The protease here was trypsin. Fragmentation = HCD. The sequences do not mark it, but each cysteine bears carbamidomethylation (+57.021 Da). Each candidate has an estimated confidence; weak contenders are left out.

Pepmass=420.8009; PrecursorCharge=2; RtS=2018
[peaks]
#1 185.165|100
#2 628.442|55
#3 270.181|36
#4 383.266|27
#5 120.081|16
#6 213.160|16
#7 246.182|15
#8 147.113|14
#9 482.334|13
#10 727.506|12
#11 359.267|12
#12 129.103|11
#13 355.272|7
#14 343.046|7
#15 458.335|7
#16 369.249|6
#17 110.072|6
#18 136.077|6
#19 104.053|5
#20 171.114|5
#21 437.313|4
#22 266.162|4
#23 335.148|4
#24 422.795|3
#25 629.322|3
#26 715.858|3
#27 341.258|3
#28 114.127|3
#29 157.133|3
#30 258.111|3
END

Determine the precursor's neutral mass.
839.587 Da, from (m/z − 1.00728) × 2.

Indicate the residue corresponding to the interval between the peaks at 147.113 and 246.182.
The observed gap, 99.069, agrees with the residue mass of valine (V), 99.068.

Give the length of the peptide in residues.
Number of residues: 8.

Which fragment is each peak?
- 129.10: y(1)-H2O
- 147.11: y(1)
- 171.11: internal-GL
- 185.17: a(2)
- 213.16: b(2)
- 246.18: y(2)
- 270.18: b(3)
- 341.26: y(3)-H2O
- 355.27: a(4)
- 359.27: y(3)
- 369.25: internal-VGLV
- 383.27: b(4)
- 458.34: y(4)
- 482.33: b(5)
- 628.44: y(6)
- 727.51: y(7)

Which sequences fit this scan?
{"LVGLVLVK": "99%"}